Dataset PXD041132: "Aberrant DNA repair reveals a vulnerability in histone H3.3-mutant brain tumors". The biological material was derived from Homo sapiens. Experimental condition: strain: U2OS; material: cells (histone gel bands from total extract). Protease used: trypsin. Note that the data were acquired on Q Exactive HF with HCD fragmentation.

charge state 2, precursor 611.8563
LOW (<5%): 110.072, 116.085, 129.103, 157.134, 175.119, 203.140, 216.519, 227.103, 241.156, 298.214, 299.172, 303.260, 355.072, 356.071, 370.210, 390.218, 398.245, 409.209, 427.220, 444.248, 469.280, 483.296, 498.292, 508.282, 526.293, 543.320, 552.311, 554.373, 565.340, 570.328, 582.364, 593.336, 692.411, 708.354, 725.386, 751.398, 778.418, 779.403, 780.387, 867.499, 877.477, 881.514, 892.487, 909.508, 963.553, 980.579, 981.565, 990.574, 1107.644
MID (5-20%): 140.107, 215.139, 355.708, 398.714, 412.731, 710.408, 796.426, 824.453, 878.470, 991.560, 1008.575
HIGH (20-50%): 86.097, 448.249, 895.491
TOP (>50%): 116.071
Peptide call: VPESIK[Propionyl]NALVP
Reliability: very likely
Mods: propionylation on K6
Elemental formula: C56H95N13O17
Monoisotopic mass: 1221.6969 Da
Error: +0.9 ppm
Explained intensity: 73%
Bond coverage: 6 of 10
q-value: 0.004
Protein match: 3'(2'),5'-bisphosphate nucleotidase 1 (BPNT1, O95861)
Protein's organism: Homo sapiens
Precursor neutral mass: 1221.698 Da
Peaks accounted for: 116.071: y1, 215.139: y2, 526.293: b5, 710.408: b6, 355.708: b6++, 824.453: b7, 412.731: b7++, 895.491: b8, 448.249: b8++, 1008.575: b9, 1107.644: b10, 508.282: b5-H2O, 877.477: b8-H2O, 878.470: b8-NH3, 990.574: b9-H2O, 498.292: a5, 867.499: a8, 980.579: a9, 227.103: int. PE, 298.214: int. IK[Propionyl], 299.172: int. K[Propionyl]N, 370.210: int. K[Propionyl]NA, 427.220: int. PESI, 483.296: int. IK[Propionyl]NA, 725.386: int. PESIK[Propionyl]N, 86.097: Imm-L/I